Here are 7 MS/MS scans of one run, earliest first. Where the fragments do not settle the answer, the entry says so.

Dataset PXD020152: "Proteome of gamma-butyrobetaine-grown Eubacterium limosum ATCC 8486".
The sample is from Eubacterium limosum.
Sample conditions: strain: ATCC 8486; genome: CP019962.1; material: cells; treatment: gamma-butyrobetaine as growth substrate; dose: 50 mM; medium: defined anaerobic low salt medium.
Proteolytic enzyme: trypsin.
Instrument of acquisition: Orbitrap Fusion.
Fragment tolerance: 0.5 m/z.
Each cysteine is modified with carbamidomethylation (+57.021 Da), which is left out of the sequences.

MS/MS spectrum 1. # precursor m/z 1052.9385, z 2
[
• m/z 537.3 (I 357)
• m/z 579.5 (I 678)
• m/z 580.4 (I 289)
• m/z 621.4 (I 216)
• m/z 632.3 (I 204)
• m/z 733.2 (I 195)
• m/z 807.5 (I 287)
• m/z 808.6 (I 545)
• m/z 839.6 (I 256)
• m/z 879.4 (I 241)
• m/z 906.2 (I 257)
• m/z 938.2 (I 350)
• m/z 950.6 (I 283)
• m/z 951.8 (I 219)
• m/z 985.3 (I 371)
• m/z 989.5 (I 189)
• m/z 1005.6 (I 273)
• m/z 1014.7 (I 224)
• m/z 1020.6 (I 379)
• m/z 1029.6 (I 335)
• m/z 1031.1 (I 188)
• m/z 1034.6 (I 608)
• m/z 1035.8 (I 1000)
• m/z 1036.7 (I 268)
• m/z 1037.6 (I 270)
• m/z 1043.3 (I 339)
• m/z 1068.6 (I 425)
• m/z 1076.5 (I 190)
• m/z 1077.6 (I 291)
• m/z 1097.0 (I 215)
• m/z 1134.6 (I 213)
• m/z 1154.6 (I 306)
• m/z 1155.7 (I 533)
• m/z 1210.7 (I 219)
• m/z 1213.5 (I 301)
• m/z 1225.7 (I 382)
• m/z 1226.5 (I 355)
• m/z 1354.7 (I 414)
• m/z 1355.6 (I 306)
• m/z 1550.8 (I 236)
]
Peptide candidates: {"TQEM[Oxidation]DEEASNDSTINEFK as its M+1 isotope": "85%"}
Modifications: oxidation on M4 | Theoretical neutral mass: 2102.8586 Da | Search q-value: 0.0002 | Neutral mass: 2103.862 Da (M+1 peak) | Stretches of unproven order: T1-Q2, E3-D5, N10-I14, N15-K18
Marked peaks: 537.3 y4 | 621.4 b5 | 733.2 b6-NH3 | 879.4 b7 | 938.2 y16(2+) | 950.6 b8 | 951.8 b8 13C | 1037.6 b9 | 1043.3 prec-H2O(2+) | 1134.6 b10-NH3 | 1154.6 y10 | 1225.7 y11 | 1354.7 y12 | 1355.6 y12 13C | 1550.8 b14-NH3

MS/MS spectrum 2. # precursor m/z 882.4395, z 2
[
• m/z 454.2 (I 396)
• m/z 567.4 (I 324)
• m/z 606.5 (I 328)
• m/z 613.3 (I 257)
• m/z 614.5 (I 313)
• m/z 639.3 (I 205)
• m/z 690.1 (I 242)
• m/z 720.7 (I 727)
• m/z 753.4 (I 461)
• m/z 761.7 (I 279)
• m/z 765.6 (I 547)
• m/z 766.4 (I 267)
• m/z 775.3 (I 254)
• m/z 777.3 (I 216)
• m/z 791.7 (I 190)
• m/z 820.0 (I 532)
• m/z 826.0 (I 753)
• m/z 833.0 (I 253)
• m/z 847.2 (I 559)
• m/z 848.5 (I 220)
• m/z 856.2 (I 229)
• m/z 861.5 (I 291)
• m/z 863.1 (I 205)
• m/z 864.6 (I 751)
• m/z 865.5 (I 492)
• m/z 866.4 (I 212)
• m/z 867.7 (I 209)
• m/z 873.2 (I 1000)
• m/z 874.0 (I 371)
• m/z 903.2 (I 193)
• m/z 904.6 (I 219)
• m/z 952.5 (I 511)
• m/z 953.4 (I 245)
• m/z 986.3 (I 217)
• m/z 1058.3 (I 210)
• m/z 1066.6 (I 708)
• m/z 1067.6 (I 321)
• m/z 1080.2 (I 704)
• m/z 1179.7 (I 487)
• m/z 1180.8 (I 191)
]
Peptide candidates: {"QINDLLNAQFTDGSAR as its M+1 isotope": "90%"}
Modifications: none | Theoretical neutral mass: 1761.8646 Da | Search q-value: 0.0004 | Neutral mass: 1762.864 Da (M+1 peak) | Stretches of unproven order: Q1-I2, N3-L5, A8-Q9, T11-R16
Marked peaks: 454.2 b4-NH3 | 567.4 b5-NH3 | 606.5 y6 | 753.4 y7 | 761.7 y14(2+) | 873.2 prec-H2O(2+) | 952.5 y9 | 953.4 y9 13C | 1066.6 y10 | 1067.6 y10 13C | 1179.7 y11 | 1180.8 y11 13C

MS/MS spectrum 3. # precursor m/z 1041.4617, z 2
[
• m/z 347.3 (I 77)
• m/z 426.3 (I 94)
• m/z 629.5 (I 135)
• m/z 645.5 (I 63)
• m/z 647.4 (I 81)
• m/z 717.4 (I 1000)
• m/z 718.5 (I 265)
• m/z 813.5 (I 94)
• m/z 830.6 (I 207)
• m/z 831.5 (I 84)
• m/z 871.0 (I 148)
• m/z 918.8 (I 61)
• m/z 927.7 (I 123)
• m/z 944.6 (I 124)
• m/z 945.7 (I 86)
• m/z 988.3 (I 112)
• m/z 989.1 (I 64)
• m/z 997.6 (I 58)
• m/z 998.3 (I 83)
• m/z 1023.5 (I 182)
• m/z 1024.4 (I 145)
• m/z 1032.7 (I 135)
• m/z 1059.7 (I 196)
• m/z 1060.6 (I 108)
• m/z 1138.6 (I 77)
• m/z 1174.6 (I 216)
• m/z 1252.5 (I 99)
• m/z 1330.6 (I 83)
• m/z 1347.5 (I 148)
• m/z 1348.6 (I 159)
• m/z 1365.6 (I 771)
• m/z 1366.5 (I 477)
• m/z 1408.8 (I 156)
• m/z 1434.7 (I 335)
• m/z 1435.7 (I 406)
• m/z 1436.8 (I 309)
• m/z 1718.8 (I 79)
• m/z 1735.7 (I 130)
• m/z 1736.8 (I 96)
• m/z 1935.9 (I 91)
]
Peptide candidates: {"DIIDGCSFDN[Deamidated]NLPCIAEK": "85%", "DIIDGCSFDNN[Deamidated]LPCIAEK": "10%"}
Localization is not certain.
Modifications: deamidation on N10 | Theoretical neutral mass: 2080.9082 Da | Precursor error: +0.3 ppm | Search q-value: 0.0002 | Neutral mass: 2080.909 Da | Stretches of unproven order: D1-I2, D4-C6, S7-F8, P13-I15, A16-E17
Marked peaks, taking the likeliest candidate: 347.3 y3 | 717.4 y6 | 718.5 y6 13C | 813.5 y7-NH3 or y14(2+) | 830.6 y7 | 831.5 y7 13C | 871.0 y15(2+) | 927.7 y16(2+) | 944.6 y8 | 945.7 y8 13C | 1023.5 b9 | 1024.4 b9 13C | 1032.7 prec-H2O(2+) | 1059.7 y9 | 1060.6 y9 13C | 1138.6 b10 | 1174.6 y10 | 1252.5 b11 | 1347.5 b12-H2O | 1348.6 b12-NH3 | 1365.6 b12 | 1366.5 b12 13C | 1408.8 y12 | 1434.7 a13 | 1718.8 b15-NH3 | 1735.7 b15 | 1736.8 b15 13C | 1935.9 b17

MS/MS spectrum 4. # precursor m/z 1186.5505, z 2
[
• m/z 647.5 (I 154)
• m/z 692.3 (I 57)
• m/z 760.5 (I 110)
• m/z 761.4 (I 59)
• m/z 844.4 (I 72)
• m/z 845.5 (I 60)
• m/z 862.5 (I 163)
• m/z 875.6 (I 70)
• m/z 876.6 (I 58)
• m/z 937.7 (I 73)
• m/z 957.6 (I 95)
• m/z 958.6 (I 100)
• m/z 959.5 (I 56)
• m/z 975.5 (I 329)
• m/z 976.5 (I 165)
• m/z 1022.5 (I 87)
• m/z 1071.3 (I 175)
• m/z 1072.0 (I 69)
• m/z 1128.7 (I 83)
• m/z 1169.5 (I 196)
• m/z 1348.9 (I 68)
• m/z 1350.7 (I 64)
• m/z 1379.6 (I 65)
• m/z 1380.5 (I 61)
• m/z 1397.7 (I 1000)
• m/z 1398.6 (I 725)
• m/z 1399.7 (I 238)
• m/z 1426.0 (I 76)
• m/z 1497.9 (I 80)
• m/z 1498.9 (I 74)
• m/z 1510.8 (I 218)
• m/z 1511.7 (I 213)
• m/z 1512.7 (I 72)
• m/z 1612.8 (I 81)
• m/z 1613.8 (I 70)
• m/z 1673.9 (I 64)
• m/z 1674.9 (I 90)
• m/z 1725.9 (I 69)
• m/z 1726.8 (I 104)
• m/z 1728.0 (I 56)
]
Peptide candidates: {"IN[Deamidated]DVQQYLPDYFDIKDGDNV": "55%", "INDVQ[Deamidated]QYLPDYFDIKDGDNV": "25%", "INDVQQ[Deamidated]YLPDYFDIKDGDNV": "10%"}
Localization is not certain.
Neutral mass: 2371.086 Da
Marked peaks, taking the likeliest candidate: 647.5 y6 | 760.5 y7 | 761.4 y7 13C | 844.4 b7-H2O | 862.5 b7 | 875.6 y8 | 957.6 b8-H2O | 958.6 b8-NH3 | 959.5 b8-NH3 13C | 975.5 b8 | 976.5 b8 13C | 1022.5 y9 | 1071.3 b18(2+) | 1169.5 b10-H2O | 1350.7 b11 | 1379.6 y12-H2O | 1380.5 y12-H2O 13C | 1397.7 y12 | 1398.6 y12 13C | 1497.9 b12 | 1498.9 b12 13C | 1510.8 y13 | 1511.7 y13 13C | 1612.8 b13 | 1613.8 b13 13C | 1673.9 y14 | 1725.9 b14

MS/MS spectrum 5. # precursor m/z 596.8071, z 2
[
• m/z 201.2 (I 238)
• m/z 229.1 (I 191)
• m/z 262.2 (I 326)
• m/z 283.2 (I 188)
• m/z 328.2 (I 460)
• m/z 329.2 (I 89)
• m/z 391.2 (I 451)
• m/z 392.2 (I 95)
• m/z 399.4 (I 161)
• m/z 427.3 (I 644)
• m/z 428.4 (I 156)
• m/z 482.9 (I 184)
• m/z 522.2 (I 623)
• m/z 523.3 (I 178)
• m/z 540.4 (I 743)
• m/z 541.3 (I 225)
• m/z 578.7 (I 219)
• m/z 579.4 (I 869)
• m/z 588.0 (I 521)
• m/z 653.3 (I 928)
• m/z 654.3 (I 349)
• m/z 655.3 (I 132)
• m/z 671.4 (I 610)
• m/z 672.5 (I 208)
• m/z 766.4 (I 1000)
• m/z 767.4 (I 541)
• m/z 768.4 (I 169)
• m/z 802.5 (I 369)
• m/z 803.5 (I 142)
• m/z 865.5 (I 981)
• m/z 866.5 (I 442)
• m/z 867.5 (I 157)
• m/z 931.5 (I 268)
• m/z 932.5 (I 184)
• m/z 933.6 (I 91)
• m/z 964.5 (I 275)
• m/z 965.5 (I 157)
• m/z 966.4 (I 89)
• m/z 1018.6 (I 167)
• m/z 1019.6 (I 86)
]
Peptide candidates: {"N[Deamidated]LVVLMMESR": "98%"}
Modifications: deamidation on N1 | Theoretical neutral mass: 1191.5992 Da | Precursor error: +0.4 ppm | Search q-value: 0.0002 | Neutral mass: 1191.600 Da | Stretches of unproven order: N1-L2
Marked peaks: 201.2 a2 | 229.1 b2 | 262.2 y2 | 328.2 b3 | 391.2 y3 | 392.2 y3 13C | 399.4 a4 | 427.3 b4 | 428.4 b4 13C | 482.9 y8(2+) | 522.2 y4 | 523.3 y4 13C | 540.4 b5 | 541.3 b5 13C | 588.0 prec-H2O(2+) | 653.3 y5 | 654.3 y5 13C | 671.4 b6 | 672.5 b6 13C | 766.4 y6 | 767.4 y6 13C | 802.5 b7 | 803.5 b7 13C | 865.5 y7 | 866.5 y7 13C | 931.5 b8 | 932.5 b8 13C | 964.5 y8 | 965.5 y8 13C | 1018.6 b9 | 1019.6 b9 13C

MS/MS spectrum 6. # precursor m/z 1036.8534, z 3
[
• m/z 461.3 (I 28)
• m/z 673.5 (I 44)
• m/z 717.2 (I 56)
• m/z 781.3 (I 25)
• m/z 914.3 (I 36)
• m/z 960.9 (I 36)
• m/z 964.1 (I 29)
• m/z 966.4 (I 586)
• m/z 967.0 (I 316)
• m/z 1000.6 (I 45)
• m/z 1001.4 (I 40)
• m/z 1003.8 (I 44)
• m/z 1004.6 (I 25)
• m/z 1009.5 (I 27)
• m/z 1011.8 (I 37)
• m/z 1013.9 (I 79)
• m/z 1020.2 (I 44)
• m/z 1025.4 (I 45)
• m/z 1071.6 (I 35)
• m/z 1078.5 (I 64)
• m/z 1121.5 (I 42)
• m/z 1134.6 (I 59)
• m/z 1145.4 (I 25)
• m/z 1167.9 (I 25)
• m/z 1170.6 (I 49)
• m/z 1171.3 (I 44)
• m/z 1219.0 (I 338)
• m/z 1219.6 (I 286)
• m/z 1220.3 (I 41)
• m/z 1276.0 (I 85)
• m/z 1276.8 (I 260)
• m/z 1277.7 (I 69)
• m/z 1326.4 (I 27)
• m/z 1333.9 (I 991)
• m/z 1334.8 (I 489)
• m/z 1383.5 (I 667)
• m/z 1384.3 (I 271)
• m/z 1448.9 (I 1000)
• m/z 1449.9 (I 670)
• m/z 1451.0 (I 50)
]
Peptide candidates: {"VIMVDDPALEVYTTEPYVHAFTEIIN[Deamidated]K": "70%"}
Neutral mass: 3107.538 Da
Marked peaks: 673.5 b6 | 717.2 y12(2+) | 781.3 y13(2+) | 964.1 y16(2+) | 966.4 y25(3+) | 1009.5 b18-H2O(2+) | 1134.6 y19(2+) | 1219.0 y21(2+) | 1276.0 y22(2+) | 1333.9 y23(2+) | 1383.5 y24(2+) | 1448.9 y25(2+)

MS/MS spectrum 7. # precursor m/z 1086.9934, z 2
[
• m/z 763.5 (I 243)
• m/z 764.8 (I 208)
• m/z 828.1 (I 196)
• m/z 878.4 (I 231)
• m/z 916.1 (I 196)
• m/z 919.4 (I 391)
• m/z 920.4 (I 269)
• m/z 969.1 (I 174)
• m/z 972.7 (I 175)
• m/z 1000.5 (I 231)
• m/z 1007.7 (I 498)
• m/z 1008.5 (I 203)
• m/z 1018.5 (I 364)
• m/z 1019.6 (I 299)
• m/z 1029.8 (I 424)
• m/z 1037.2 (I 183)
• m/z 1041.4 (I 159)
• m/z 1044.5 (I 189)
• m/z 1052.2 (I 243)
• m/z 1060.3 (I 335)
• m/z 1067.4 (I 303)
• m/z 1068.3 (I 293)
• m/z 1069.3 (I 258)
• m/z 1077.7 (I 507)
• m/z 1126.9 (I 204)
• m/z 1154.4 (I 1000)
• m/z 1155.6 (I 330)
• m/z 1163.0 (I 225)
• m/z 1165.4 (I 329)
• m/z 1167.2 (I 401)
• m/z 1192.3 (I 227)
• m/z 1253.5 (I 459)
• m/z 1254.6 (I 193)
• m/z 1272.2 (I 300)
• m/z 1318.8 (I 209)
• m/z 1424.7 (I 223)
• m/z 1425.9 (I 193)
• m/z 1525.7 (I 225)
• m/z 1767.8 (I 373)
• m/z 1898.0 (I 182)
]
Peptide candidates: {"DFEEDLGLVFDENMLETR as its M+1 isotope": "90%"}
Modifications: none | Theoretical neutral mass: 2170.9729 Da | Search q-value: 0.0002 | Neutral mass: 2171.972 Da (M+1 peak) | Stretches of unproven order: D1-L8, D11-E12, N13-L15, E16-R18
Marked peaks: 763.5 y6 | 919.4 b8 | 920.4 b8 13C | 1000.5 b9-H2O | 1007.7 y8 | 1018.5 b9 | 1019.6 b9 13C | 1077.7 prec-H2O(2+) | 1154.4 y9 | 1155.6 y9 13C | 1165.4 b10 | 1253.5 y10 | 1254.6 y10 13C | 1767.8 b15